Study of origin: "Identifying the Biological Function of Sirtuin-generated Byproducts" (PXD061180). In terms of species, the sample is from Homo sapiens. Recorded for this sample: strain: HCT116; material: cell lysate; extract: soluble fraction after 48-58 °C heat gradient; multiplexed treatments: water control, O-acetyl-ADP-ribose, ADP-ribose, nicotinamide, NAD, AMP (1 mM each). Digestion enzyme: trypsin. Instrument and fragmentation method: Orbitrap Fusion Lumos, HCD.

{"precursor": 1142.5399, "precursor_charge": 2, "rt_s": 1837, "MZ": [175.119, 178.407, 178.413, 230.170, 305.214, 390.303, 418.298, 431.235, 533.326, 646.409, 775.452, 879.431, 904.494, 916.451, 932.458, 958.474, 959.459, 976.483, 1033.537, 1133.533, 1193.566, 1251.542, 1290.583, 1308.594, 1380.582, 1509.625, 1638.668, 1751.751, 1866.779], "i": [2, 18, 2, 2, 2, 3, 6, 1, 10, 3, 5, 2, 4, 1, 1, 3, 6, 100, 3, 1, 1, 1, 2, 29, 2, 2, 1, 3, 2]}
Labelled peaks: {"y1 +R": 175.119, "y4 +AGQ": 431.235, "y8": 879.431, "y9 +P": 976.483, "y11 +C(+57.02)D": 1251.542, "y12 +E": 1380.582, "y13 +E": 1509.625, "y14 +E": 1638.668, "y15 +L": 1751.751, "y16 +D": 1866.779, "b1 +(+304.21)-I": 418.298, "b2 +D": 533.326, "b3 +L": 646.409, "b4 +E": 775.452, "b5 +E": 904.494, "b6 +E": 1033.537, "b7 +C(+57.02)": 1193.566, "b8 +D": 1308.594, "y9-18": 958.474, "y9-17": 959.459, "b8-18": 1290.583, "a1": 390.303, "p-18^2": 1133.533, "cleaved tag": 305.214}
Call: (+304.21)-IDLEEEC(+57.02)DPPSYTAGQR (prob. 99%)
Chemical formula: C90[13C]7H151N23[15N]2O36S
Theoretical neutral mass: 2283.0650 Da
Explained intensity: 89%
Backbone bonds with an ion: 11 of 16
Organism: Homo sapiens
Observed mass: 2283.065 Da